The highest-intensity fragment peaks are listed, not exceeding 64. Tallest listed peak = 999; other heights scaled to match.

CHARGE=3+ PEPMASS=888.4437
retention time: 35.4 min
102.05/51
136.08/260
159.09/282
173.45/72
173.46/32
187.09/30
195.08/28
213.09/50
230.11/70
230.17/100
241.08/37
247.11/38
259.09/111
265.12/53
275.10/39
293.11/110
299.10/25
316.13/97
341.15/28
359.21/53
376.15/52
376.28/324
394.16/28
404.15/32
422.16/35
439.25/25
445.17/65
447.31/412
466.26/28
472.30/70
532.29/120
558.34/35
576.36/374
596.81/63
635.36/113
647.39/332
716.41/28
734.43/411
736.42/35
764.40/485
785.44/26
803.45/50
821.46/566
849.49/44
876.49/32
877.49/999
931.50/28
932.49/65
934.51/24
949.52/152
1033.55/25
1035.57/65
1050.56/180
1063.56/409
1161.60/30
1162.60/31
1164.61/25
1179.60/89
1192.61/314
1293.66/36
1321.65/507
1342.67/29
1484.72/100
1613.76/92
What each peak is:
immonium E	102.05
immonium Y	136.08
immonium W	159.09
internal-TQ	230.11
whole tag	230.17
internal-EE-18	241.08
internal-EE	259.09
internal-YE-28	265.12
internal-YE-18	275.10
internal-YE	293.11
internal-WE	316.13
b1	359.21
internal-YET-18	376.15
y1	376.28
internal-YET	394.16
internal-EEY-18	404.15
internal-EEY	422.16
internal-WEE	445.17
y2	447.31
y7-18^2	466.26
b2	472.30
y3-18	558.34
y3	576.36
b3	635.36
y4	647.39
y5-18	716.41
y5	734.43
b4	764.40
y6-18	803.45
y6	821.46
a5	849.49
b5	877.49
y7-18	931.50
y7-17	932.49
y7	949.52
a6	1035.57
y8	1050.56
b6	1063.56
y9-18	1161.60
y9-18 13C	1162.60
a7	1164.61
y9	1179.60
b7	1192.61
a8	1293.66
b8	1321.65
y10	1342.67
b9	1484.72
b10	1613.76
Assignment: (+229.16)-ELYELWEEYETQSSAEAK(+229.16) (prob. 0.99)
Modified residues: a TMT 6/10/11-plex tag on the N-terminus and a TMT 6/10/11-plex tag on K18
Precursor error: +1.4 ppm
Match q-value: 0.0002
Protein match: 5'-deoxynucleotidase HDDC2 (HDDC2, Q7Z4H3)
Residues: 120-137
Observed mass: 2662.309 Da
Order taken from the database: none

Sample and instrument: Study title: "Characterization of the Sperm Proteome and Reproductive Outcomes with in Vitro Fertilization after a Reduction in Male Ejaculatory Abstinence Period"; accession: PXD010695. Taxonomy: Homo sapiens. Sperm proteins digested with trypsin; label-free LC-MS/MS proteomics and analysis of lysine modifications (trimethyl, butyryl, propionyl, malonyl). Conditions of this sample: material: sperm from semen; clinical group: normal. The enzyme used for digestion was trypsin. Peptides were fragmented with HCD and the spectra were recorded on Orbitrap Fusion.